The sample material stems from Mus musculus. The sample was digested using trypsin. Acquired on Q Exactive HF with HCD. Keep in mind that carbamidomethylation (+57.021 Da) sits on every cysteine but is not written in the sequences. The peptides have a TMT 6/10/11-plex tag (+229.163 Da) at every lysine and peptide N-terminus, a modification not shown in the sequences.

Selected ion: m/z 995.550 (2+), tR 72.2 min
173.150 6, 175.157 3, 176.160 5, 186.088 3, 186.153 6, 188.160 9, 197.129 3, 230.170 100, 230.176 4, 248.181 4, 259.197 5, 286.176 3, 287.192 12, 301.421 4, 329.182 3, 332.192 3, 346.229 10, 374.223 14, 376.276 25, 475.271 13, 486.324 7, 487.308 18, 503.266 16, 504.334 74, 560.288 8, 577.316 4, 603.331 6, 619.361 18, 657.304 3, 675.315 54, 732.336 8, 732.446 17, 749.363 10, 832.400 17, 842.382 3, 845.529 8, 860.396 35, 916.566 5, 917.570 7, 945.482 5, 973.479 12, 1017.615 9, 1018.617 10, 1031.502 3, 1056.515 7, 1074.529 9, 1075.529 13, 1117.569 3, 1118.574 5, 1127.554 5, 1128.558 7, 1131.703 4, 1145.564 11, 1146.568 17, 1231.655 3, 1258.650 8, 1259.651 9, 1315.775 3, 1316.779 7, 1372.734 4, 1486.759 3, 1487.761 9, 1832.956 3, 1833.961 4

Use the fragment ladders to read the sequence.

The 2+ precursor at m/z 995.550 corresponds to a neutral mass of 1989.085 Da.

y series, read from the C-terminus, starting from water plus a proton (19.018):
y1 376.276: +357.258 = K(+229.16)
y2 504.334: +128.058 = Q
y3 619.361: +115.027 = D
y4 732.446: +113.085 = L/I
y5 845.529: +113.083 = L/I
y6 916.566: +71.037 = A
y7 1017.615: +101.049 = T
y 1315.775: +298.160 = residues left unassigned
Subtract the last y ion from the whole peptide (MH+): 674.32 = residues left unassigned

With a proton (1.007) as the starting point, the b ladder from the N-terminus reads:
b1 287.192: +286.185 = G with the terminal +229.16
b2 374.223: +87.031 = S
b3 503.266: +129.043 = E
b4 560.288: +57.022 = G
b5 675.315: +115.027 = D
b6 732.336: +57.021 = G
b7 860.396: +128.060 = Q
b8 973.479: +113.083 = L/I
b9 1074.529: +101.050 = T
b10 1145.564: +71.035 = A
b11 1258.650: +113.086 = L/I
b13 1486.759: +228.109 = tentatively D + L/I, or E + V, or M + P, order unknown
Remaining mass between the last b ion and MH+ - H2O: 485.32 = tentatively K(+229.16) + Q, order unknown

The match is the peptide GSEGDGQITAILDQK. Its calculated mass is 1989.078 Da. Telling L from I takes more than these masses.

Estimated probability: 0.99
Fragment assignments: 376.276 [y1] | 504.334 [y2] | 619.361 [y3] | 732.446 [y4] | 845.529 [y5] | 916.566 [y6] | 1017.615 [y7] | 1315.775 [y10] | 287.192 [b1] | 374.223 [b2] | 503.266 [b3] | 560.288 [b4] | 675.315 [b5] | 732.336 [b6] | 860.396 [b7] | 973.479 [b8] | 1074.529 [b9] | 1145.564 [b10] | 1258.650 [b11] | 1486.759 [b13] | 486.324 [y2-H2O] | 487.308 [y2-NH3] | 657.304 [b5-H2O] | 842.382 [b7-H2O] | 1056.515 [b9-H2O] | 1127.554 [b10-H2O] | 259.197 [a1] | 346.229 [a2] | 475.271 [a3] | 832.400 [a7] | 945.482 [a8] | 1117.569 [a10] | 186.088 [int GQ] | 286.176 [int ITA] | 230.170 [tag ion] | 1018.617 [y7 isotope] | 1259.651 [b11 isotope]